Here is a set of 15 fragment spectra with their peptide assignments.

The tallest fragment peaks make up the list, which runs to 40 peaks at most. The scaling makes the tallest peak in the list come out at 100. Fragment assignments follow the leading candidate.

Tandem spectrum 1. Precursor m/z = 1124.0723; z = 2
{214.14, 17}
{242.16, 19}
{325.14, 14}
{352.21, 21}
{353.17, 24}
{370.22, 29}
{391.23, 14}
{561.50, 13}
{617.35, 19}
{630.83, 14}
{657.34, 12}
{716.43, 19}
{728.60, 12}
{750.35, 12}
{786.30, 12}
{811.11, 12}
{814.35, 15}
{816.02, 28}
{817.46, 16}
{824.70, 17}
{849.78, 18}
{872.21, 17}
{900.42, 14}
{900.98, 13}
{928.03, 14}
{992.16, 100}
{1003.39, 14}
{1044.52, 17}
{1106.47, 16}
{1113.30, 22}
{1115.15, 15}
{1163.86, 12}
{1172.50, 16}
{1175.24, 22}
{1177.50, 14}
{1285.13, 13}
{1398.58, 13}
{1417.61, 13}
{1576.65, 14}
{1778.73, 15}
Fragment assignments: 617.35 y5; 716.43 y6 +V; 817.46 y7 +T; 1044.52 y9 +NL; 1172.50 y10 +Q; 1576.65 y14; 1778.73 y16 +TT; 1003.39 y18++ +QV; 242.16 b2 +QI; 370.22 b3 +Q; 786.30 b7; 352.21 b3-H2O; 353.17 b3-NH3; 214.14 a2; 1115.15 parent-H2O++
Ranking:
* QIQVTTDTGMQNLTVNLQSR (confidence 0.99)
PTMs: none
Molecular formula: C92H159N29O34S
Cleavages seen: 10 of 19
From protein: Peptidase M23B (Tery_1170, Q116P3)
Precursor neutral mass: 2246.130 Da

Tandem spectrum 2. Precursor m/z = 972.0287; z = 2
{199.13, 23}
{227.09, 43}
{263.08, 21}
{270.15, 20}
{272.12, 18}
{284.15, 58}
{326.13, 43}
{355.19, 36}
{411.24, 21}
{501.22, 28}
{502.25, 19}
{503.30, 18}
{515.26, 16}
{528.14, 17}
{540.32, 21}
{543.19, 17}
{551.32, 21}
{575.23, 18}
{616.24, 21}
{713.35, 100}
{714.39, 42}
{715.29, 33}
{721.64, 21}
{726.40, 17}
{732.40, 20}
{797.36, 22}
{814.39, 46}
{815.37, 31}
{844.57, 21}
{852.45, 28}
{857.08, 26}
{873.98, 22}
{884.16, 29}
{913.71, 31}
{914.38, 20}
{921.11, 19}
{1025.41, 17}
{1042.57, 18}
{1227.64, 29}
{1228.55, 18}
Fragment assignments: 501.22 y4; 616.24 y5 +D; 713.35 y6 +P; 814.39 y7 +T; 1227.64 y11; 227.09 b2 +IL; 284.15 b3 +G; 797.36 y7-NH3; 199.13 a2; 355.19 a4; 714.39 y6 M+1; 815.37 y7 M+1; 1228.55 y11 M+1
Ranking:
* ILGVFDADAQVTPDLLQK (confidence 0.90)
PTMs: none
Molecular formula: C88H143N21O28
Cleavages seen: 7 of 17
From protein: Beta-monoglucosyldiacylglycerol synthase (Tery_2749, Q110Z2)
Precursor neutral mass: 1942.043 Da

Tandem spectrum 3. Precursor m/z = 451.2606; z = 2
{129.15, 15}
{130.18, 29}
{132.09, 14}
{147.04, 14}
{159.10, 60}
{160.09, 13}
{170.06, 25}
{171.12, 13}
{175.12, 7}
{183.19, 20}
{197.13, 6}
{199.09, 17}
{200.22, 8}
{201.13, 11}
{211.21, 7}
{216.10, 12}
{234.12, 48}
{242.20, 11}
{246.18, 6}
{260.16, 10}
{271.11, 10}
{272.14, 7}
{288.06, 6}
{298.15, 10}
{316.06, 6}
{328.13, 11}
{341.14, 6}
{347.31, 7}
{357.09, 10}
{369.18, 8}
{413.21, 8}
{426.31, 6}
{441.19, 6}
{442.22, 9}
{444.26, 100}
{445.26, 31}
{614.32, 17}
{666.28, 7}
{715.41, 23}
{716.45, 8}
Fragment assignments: 147.04 y1 +K; 234.12 y2 +S; 347.31 y3 +I; 444.26 y4 +P; 614.32 y6 +GI; 715.41 y7 +T; 288.06 b2 +WT; 129.15 y1-H2O; 216.10 y2-H2O; 426.31 y4-H2O; 328.13 b3-NH3; 441.19 b4-NH3; 260.16 a2; 442.22 parent-H2O++; 445.26 y4 M+1; 716.45 y7 M+1
Ranking:
* WTGIPISK (confidence 0.99)
PTMs: none
Molecular formula: C43H68N10O11
Cleavages seen: 6 of 7
From protein: Chaperone protein ClpB (clpB, Q118T1)
Precursor neutral mass: 900.507 Da

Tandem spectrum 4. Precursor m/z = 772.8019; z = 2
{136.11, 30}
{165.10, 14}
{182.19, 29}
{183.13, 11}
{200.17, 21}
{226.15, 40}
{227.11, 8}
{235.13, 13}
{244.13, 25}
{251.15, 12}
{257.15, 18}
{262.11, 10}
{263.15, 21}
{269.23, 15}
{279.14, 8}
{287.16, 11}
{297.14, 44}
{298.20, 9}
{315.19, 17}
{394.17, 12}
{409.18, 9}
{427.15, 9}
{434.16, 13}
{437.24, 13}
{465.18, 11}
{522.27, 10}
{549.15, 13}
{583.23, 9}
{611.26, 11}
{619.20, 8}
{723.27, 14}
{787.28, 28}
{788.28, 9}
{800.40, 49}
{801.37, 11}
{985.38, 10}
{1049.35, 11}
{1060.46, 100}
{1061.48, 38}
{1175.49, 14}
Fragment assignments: 182.19 y1 +Y; 297.14 y2 +D; 244.13 b2 +EN; 315.19 b3 +A; 611.26 b7; 165.10 y1-NH3; 279.14 y2-H2O; 427.15 y3-NH3; 226.15 b2-H2O; 394.17 b4-H2O; 465.18 b5-H2O; 522.27 b6-H2O; 287.16 a3; 583.23 a7; 136.11 imm. Y
Ranking:
* ENAPAGAGM[Oxidation]GGGDFDY (confidence 0.90)
PTMs: oxidation on M9
Molecular formula: C64H89N17O26S
Cleavages seen: 5 of 15
From protein: Chaperonin GroEL 2 (groEL2, Q10WQ4)
Precursor neutral mass: 1543.589 Da

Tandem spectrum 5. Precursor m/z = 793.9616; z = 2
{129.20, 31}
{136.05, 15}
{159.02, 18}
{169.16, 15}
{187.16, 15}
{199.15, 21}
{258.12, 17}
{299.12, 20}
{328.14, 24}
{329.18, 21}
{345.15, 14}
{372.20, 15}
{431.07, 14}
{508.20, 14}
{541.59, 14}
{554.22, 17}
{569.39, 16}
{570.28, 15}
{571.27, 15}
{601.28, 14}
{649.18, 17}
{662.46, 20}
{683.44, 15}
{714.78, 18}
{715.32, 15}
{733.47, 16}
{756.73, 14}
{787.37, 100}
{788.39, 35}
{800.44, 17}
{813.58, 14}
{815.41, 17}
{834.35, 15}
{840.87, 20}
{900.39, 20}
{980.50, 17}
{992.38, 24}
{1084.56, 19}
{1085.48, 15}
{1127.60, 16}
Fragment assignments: 787.37 y7; 900.39 y8 +L; 1084.56 y10 +AL; 800.44 b7; 1127.60 b10 +PTE; 129.20 y1-H2O; 258.12 b2-H2O; 372.20 b3-H2O; 980.50 b9-H2O; 788.39 y7 M+1; 1085.48 y10 M+1
Ranking:
* KFNLALLPTELEAK (confidence 0.90)
PTMs: none
Molecular formula: C74H123N17O21
Cleavages seen: 4 of 13
From protein: Histidine-specific methyltransferase SAM-dependent domain-containing protein (Tery_0089, Q11A79)
Precursor neutral mass: 1585.909 Da

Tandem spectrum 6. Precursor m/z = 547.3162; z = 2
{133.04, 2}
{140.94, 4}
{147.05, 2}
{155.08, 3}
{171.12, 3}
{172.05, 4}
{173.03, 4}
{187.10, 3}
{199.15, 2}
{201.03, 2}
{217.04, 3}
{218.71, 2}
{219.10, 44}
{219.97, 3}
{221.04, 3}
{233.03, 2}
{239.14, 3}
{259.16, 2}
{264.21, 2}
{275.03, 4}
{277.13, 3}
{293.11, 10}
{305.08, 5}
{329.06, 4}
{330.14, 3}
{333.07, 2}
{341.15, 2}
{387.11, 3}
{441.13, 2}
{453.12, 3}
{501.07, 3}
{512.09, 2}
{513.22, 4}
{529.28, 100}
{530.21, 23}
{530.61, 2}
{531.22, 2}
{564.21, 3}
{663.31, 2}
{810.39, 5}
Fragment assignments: 147.05 y1 +K; 305.08 y3 +TG; 564.21 y6 +GTT; 663.31 y7 +V; 810.39 y8 +F; 171.12 b2 +IG; 187.10 y2-NH3
Ranking:
* IGLFVGTTTGK (confidence 0.90)
PTMs: none
Molecular formula: C50H84N12O15
Cleavages seen: 6 of 10
From protein: Flavodoxin (fld, O52659)
Precursor neutral mass: 1092.618 Da

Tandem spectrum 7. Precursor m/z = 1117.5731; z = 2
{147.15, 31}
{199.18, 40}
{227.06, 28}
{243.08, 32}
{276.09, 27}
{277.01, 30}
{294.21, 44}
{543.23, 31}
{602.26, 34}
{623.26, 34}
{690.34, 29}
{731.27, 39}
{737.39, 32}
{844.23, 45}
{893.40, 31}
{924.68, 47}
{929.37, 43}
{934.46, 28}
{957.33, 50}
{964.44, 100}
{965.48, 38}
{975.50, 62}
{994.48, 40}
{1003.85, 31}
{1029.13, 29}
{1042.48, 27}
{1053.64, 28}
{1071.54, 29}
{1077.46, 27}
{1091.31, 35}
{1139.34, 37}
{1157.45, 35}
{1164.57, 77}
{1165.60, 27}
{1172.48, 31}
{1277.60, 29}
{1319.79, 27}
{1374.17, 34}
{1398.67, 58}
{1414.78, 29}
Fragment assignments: 147.15 y1 +K; 294.21 y2 +F; 623.26 y5 +SEI; 737.39 y6 +N; 964.44 y9 +GAV; 1077.46 y10 +I; 1164.57 y11 +S; 1277.60 y12 +L; 1414.78 y13 +H; 227.06 b2 +II; 957.33 b8; 1157.45 b10 +LS; 1398.67 b13 +IGA; 276.09 y2-H2O; 602.26 b5-H2O; 199.18 a2; 929.37 a8; 1042.48 a9; 965.48 y9 M+1; 1165.60 y11 M+1
Ranking:
* IIYDDAEHLSIGAVNSEIFK (confidence 0.99)
PTMs: none
Molecular formula: C101H156N24O33
Cleavages seen: 11 of 19
From protein: Aminotransferase (Tery_0293, Q119Q1)
Precursor neutral mass: 2233.132 Da

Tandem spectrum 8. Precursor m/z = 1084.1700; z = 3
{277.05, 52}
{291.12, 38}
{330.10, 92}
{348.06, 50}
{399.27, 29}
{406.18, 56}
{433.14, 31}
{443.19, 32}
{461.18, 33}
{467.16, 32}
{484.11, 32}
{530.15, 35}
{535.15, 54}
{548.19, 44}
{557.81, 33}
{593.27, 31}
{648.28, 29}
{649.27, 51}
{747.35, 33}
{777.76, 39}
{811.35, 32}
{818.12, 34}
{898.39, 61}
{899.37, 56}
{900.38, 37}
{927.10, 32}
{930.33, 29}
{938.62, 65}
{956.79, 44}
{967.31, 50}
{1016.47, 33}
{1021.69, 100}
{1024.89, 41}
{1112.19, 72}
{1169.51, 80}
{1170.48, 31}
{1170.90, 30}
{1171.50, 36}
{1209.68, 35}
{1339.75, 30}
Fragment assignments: 291.12 y3 +SGK; 406.18 y4 +D; 535.15 y5 +E; 648.28 y6 +L; 811.35 y7 +Y; 898.39 y8 +S; 1169.51 y11 +GTI; 277.05 b2 +EM[Oxidation]; 348.06 b3 +A; 461.18 b4 +I; 548.19 b5 +S; 930.33 b9; 330.10 b3-H2O; 443.19 b4-H2O; 530.15 b5-H2O; 1170.48 y11 M+1
Ranking:
* EM[Oxidation]AISPVDATTTSVSEGM[Oxidation]ELGTISYLEDSGK (confidence 0.90)
PTMs: oxidation on M2 and oxidation on M18
Molecular formula: C135H220N32O56S2
Cleavages seen: 12 of 30
From protein: Phycobiliprotein ApcE (Tery_2210, Q112Y5)
Precursor neutral mass: 3249.488 Da

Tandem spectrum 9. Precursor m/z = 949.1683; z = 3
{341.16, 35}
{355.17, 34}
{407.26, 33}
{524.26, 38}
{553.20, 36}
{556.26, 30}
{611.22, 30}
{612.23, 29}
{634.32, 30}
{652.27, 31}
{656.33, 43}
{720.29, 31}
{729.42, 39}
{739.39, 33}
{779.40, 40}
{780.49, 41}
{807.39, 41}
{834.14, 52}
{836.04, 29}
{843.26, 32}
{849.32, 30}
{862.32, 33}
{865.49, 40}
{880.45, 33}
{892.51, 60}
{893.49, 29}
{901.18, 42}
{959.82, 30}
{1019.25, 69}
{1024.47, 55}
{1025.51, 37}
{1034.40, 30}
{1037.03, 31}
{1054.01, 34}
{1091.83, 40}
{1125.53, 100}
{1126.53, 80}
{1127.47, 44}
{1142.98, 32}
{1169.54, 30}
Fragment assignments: 524.26 y4; 652.27 y5 +Q; 880.45 y7 +EV; 1024.47 y9 +SG; 1125.53 y10 +T; 720.29 y13++ +NSI; 1034.40 y19++; 836.04 y23+++; 779.40 b7; 892.51 b8 +L; 893.49 b8 M+1; 1025.51 y9 M+1; 1126.53 y10 M+1
Ranking:
* IPEKPLTLPTDNSNSITSGEVQTYLK (confidence 0.90)
PTMs: none
Molecular formula: C125H205N31O44
Cleavages seen: 9 of 25
From protein: Peptidase S13, D-Ala-D-Ala carboxypeptidase C (Tery_4430, Q10WF7)
Precursor neutral mass: 2844.483 Da

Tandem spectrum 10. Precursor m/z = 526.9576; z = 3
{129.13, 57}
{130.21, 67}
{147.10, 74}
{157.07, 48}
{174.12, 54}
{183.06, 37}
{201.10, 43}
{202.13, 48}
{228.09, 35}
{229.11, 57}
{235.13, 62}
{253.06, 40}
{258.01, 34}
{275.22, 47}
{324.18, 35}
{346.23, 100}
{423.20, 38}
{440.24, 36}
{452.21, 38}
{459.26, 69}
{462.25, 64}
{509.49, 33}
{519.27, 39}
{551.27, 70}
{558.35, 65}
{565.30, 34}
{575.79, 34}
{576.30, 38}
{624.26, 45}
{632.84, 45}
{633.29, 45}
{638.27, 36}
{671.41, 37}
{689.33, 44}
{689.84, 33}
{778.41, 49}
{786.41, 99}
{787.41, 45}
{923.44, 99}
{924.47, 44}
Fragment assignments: 147.10 y1 +K; 275.22 y3 +GA; 346.23 y4 +A; 459.26 y5 +I; 558.35 y6 +V; 671.41 y7 +L; 786.41 y8 +D; 923.44 y9 +H; 462.25 y9++; 519.27 y10++ +L; 576.30 y11++ +N; 633.29 y12++ +N; 689.33 y13++ +L; 202.13 b2 +NS; 129.13 y1-H2O; 174.12 a2; 787.41 y8 M+1; 924.47 y9 M+1
Ranking:
* NSLNNLHDLVIAGAK (confidence 0.99)
PTMs: none
Molecular formula: C68H115N21O22
Cleavages seen: 12 of 14
From protein: Uncharacterized protein (Tery_0830, Q117T0)
Precursor neutral mass: 1577.851 Da

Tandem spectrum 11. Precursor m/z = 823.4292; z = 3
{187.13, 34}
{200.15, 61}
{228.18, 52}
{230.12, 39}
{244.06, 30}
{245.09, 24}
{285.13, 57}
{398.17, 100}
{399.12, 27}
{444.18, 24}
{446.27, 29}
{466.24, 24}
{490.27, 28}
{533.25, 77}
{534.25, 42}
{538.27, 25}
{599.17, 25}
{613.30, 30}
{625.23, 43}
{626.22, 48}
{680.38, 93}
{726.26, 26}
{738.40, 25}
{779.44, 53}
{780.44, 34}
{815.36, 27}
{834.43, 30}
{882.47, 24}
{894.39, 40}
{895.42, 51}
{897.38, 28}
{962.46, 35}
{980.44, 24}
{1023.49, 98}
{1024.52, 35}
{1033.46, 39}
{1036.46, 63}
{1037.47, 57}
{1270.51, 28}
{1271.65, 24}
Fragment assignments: 538.27 y4; 625.23 y5 +S; 882.47 y8 +GSI; 490.27 y9++ +P; 1036.46 y10 +G; 1270.51 y12 +SF; 228.18 b2 +NL; 285.13 b3 +G; 398.17 b4 +L; 962.46 y9-NH3; 834.43 b9-NH3; 980.44 b10-H2O; 200.15 a2; 738.40 b8 or y6; 399.12 b4 M+1; 1271.65 y12 M+1
Ranking:
* NLGLIGGLLM[Oxidation]VTSFGPGSISFDEK (confidence 0.90)
PTMs: oxidation on M10
Molecular formula: C111H178N26O35S
Cleavages seen: 9 of 23
From protein: DoxX (Tery_2645, Q111I4)
Precursor neutral mass: 2467.266 Da

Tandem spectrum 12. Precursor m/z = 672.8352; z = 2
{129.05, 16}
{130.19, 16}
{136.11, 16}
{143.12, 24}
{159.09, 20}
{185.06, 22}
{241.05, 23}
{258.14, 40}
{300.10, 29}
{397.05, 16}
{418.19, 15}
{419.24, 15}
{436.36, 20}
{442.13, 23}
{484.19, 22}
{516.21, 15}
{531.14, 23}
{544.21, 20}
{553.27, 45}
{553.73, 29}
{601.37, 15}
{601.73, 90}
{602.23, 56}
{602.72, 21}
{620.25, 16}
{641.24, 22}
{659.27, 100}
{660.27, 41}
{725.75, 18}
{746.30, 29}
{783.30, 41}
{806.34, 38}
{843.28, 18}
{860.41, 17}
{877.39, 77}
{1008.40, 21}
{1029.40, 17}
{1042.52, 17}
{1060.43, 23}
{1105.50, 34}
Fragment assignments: 659.27 y7; 806.34 y8 +F; 877.39 y9 +A; 1008.40 y10 +M; 1105.50 y11 +P; 553.27 y11++; 601.73 y12++ +P; 143.12 b2 +AA; 783.30 b8; 129.05 y1-H2O; 641.24 y7-H2O; 860.41 y9-NH3; 544.21 y6-H2O or y11-H2O++; 660.27 y7 M+1
Ranking:
* AAPPMAFPGAESAK (confidence 0.99)
PTMs: none
Molecular formula: C60H93N15O18S
Cleavages seen: 7 of 13
From protein: REG-2-like, HAD superfamily (Subfamily IA) hydrolase (Tery_3660, Q10YF2)
Precursor neutral mass: 1343.656 Da

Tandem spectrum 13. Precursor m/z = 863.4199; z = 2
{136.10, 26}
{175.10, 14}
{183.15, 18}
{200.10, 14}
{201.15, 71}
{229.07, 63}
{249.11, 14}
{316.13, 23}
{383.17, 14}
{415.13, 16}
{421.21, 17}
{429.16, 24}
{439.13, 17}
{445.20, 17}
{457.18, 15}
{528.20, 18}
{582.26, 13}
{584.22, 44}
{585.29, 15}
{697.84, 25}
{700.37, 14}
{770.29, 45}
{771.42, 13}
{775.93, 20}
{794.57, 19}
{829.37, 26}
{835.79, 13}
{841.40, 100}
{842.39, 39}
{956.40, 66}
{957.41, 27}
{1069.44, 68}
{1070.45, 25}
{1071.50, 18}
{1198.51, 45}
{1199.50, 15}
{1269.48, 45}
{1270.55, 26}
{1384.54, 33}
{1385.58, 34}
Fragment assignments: 175.10 y1 +R; 421.21 y3 +FV; 584.22 y4 +Y; 841.40 y7 +AGE; 956.40 y8 +D; 1069.44 y9 +L; 1198.51 y10 +E; 1269.48 y11 +A; 1384.54 y12 +D; 229.07 b2 +EV; 457.18 b4 +ID; 528.20 b5 +A; 439.13 b4-H2O; 201.15 a2; 429.16 a4; 770.29 y6 or b7; 136.10 imm. Y; 585.29 y4 M+1; 842.39 y7 M+1; 957.41 y8 M+1; 1070.45 y9 M+1; 1199.50 y10 M+1; 1270.55 y11 M+1; 1385.58 y12 M+1
Ranking:
* EVIDAELDAGEYFVR (confidence 0.99)
PTMs: none
Molecular formula: C77H116N18O27
Cleavages seen: 10 of 14
From protein: Peptidase-like (Tery_1892, Q114C6)
Precursor neutral mass: 1724.825 Da

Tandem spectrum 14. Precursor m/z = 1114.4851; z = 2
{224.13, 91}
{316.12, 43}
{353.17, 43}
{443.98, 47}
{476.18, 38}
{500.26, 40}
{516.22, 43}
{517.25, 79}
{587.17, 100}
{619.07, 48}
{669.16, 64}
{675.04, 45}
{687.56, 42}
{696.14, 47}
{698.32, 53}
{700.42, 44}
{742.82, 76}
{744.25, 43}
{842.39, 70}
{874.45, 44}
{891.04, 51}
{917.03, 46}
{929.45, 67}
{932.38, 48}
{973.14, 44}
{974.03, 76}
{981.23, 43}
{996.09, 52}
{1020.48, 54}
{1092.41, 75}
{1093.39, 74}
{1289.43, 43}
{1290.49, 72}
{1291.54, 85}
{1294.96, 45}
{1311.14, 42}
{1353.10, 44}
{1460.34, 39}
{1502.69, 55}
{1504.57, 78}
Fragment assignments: 698.32 y6; 842.39 y8 +GS; 929.45 y9 +S; 1092.41 y10 +Y; 516.22 b5-NH3; 744.25 b7-H2O
Ranking:
* TTENSDNNFIYSGSSSETFK (confidence 0.90)
PTMs: none
Molecular formula: C94H138N24O39
Cleavages seen: 4 of 19
From protein: Basic membrane lipoprotein (Tery_3674, Q10YD9)
Precursor neutral mass: 2226.956 Da

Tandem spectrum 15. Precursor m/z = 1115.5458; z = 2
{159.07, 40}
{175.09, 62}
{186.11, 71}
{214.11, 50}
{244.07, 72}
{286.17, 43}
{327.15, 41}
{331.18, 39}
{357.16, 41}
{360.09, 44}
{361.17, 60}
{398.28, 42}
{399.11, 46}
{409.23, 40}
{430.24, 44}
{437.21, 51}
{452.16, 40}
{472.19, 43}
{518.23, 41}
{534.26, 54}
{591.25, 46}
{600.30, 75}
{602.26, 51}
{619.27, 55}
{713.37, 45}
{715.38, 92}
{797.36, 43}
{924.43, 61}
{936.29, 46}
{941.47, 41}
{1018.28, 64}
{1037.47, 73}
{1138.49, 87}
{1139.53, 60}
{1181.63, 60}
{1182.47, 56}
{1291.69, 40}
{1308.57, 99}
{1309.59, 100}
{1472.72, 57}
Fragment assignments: 175.09 y1 +R; 437.21 y3 +YV; 924.43 y7; 1037.47 y8 +L; 1138.49 y9 +T; 1308.57 y11 +GI; 214.11 b2 +NV; 361.17 b3 +F; 186.11 a2; 430.24 a4; 159.07 imm. W; 1139.53 y9 M+1; 1309.59 y11 M+1
Ranking:
* NVFPDWYGITLQTEEYVR (confidence 0.90)
PTMs: none
Molecular formula: C104H148N24O31
Cleavages seen: 8 of 17
From protein: Methyltransferase type 11 (Tery_1479, Q115Q6)
Precursor neutral mass: 2229.077 Da

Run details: The sample was prepared from Trichodesmium erythraeum IMS101. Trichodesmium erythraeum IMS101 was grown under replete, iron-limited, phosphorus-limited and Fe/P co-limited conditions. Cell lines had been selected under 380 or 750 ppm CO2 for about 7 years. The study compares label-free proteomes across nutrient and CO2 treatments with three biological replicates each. Experimental condition: strain: IMS101. For digestion, trypsin was used. Instrument used: Orbitrap Fusion. Low-resolution MS/MS; allow 0.5 m/z on fragment masses.